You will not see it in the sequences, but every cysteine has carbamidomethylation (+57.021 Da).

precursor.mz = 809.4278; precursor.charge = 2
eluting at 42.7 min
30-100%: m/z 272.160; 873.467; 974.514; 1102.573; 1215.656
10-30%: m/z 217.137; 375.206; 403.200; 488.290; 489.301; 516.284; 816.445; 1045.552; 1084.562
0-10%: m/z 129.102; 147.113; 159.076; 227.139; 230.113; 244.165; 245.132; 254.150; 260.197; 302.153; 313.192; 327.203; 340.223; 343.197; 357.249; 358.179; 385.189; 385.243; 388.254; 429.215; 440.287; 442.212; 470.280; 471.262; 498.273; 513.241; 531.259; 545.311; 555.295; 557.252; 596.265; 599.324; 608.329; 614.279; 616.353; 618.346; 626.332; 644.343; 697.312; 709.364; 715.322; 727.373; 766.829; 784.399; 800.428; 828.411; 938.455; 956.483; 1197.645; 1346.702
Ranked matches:
* TGLMLGATGPTETQIK - 0.99
Modified residues: none | Precursor mass error: -2.0 ppm | Bond coverage: 13 of 15 | Protein match: Protein Z-dependent protease inhibitor (SERPINA10, Q9UK55) | Residues: 110-125 | Species: Homo sapiens
Peak labels: 147.113: y1, 260.197: y2, 388.254: y3, 489.301: y4, 618.346: y5, 816.445: y7, 873.467: y8, 974.514: y9, 1045.552: y10, 1102.573: y11, 1215.656: y12, 608.329: y12²⁺, 1346.702: y13, 159.076: b2, 272.160: b3, 403.200: b4, 516.284: b5, 644.343: b7, 129.102: y1-H2O, 1084.562: y11-H2O, 1197.645: y12-H2O, 599.324: y12-H2O²⁺, 254.150: b3-H2O, 385.189: b4-H2O, 498.273: b5-H2O, 555.295: b6-H2O, 626.332: b7-H2O, 727.373: b8-H2O, 784.399: b9-H2O, 244.165: a3, 375.206: a4, 488.290: a5, 800.428: p-H2O²⁺, 217.137: internal-LM-CO, 230.113: internal-TQ, 245.132: internal-LM, 302.153: internal-GLM, 343.197: internal-TQI, 557.252: internal-PTETQ

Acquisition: The material is from Homo sapiens. Fragmentation was done with HCD.